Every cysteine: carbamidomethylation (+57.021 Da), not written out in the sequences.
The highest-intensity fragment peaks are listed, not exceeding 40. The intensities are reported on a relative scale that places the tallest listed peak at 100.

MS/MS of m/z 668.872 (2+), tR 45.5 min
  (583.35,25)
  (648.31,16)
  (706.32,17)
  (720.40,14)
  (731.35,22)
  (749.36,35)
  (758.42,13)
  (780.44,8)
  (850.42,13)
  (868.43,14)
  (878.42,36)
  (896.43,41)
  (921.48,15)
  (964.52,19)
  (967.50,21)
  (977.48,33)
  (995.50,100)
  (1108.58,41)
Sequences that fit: {"FYSLHTFVLPL": "near certain"}
Modified residues: none
Chemical formula: C68H97N13O15
Cleavages seen: 5 of 10
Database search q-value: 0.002
Measured neutral mass: 1335.729 Da
Residues the ladder does not order: F1-H5, P10-L11
Assignments:
  (583.35,25) (unassigned)
  (648.31,16) (b(5)+)
  (706.32,17) (unassigned)
  (720.40,14) (unassigned)
  (731.35,22) (b(6)-H2O+)
  (749.36,35) (b(6)+)
  (758.42,13) (unassigned)
  (780.44,8) (unassigned)
  (850.42,13) (unassigned)
  (868.43,14) (a(7)+)
  (878.42,36) (b(7)-H2O+)
  (896.43,41) (b(7)+)
  (921.48,15) (unassigned)
  (964.52,19) (unassigned)
  (967.50,21) (a(8)+)
  (977.48,33) (b(8)-H2O+)
  (995.50,100) (b(8)+)
  (1108.58,41) (b(9)+)

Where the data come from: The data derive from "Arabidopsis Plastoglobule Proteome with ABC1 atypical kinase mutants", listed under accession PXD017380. Material from Arabidopsis thaliana was analysed. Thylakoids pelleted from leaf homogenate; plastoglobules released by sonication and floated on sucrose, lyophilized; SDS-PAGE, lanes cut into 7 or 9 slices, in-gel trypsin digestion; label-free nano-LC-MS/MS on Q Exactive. Conditions of this sample: strain: Col-0; time: 2.5 weeks growth; medium: soil, 16 hour photoperiod. The enzyme used for digestion was trypsin. Mass spectrometer used: Q Exactive.